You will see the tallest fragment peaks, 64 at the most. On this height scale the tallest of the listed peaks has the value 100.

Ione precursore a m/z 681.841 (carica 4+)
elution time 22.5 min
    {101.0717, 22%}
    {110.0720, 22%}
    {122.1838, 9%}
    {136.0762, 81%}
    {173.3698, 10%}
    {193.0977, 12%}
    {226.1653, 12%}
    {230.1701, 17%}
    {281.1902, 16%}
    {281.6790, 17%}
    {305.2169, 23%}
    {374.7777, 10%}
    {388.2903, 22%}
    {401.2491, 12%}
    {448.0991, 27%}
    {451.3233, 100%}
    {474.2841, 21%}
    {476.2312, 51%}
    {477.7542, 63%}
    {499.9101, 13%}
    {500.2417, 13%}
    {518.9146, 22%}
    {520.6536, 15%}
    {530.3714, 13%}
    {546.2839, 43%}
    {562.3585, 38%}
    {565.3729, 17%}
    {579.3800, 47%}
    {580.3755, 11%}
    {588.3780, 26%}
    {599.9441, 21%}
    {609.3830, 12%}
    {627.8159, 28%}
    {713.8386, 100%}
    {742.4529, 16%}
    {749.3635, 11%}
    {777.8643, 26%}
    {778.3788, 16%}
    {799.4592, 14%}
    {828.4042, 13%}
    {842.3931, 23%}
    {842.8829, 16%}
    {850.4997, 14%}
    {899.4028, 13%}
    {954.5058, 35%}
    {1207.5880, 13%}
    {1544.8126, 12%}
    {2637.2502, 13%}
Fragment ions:
mz,ion
101.07,immonium Q
110.07,immonium H
136.08,immonium Y
226.17,y1^2
281.68,y2-17^2
305.22,whole tag
451.32,y1
476.23,b9^3
477.75,b5^2
499.91,b10^3
500.24,b10^3 13C
518.91,b11^3
546.28,b6^2
562.36,b2
579.38,y2
599.94,b13^3
627.82,b7^2
713.84,b9^2
742.45,y3
749.36,b10^2
777.86,b11^2
799.46,y4
842.39,b12^2
899.40,b13^2
954.51,b5
Peptide matches:
- [TMTpro]-RTNYDHYGDAGENQGYQK[TMTpro] (99%)
Modifications: a TMTpro tag on the N-terminus and a TMTpro tag on K18 | Molecular formula: C105[13C]14H176N30[15N]4O39 | Cleavages seen: 13 of 17 | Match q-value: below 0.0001 | Protein match: DnaJ homolog subfamily C member 16 (Dnajc16, Q80TN4) | Observed mass: 2723.335 Da

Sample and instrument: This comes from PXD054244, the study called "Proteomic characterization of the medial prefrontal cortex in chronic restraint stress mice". The origin of the sample is Mus musculus. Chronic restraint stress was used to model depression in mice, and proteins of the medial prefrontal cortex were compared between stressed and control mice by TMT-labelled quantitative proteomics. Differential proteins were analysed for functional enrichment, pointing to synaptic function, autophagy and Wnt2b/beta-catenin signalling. Sample conditions: material: medial prefrontal cortex. The protease here was trypsin. Acquired on Orbitrap Fusion Lumos.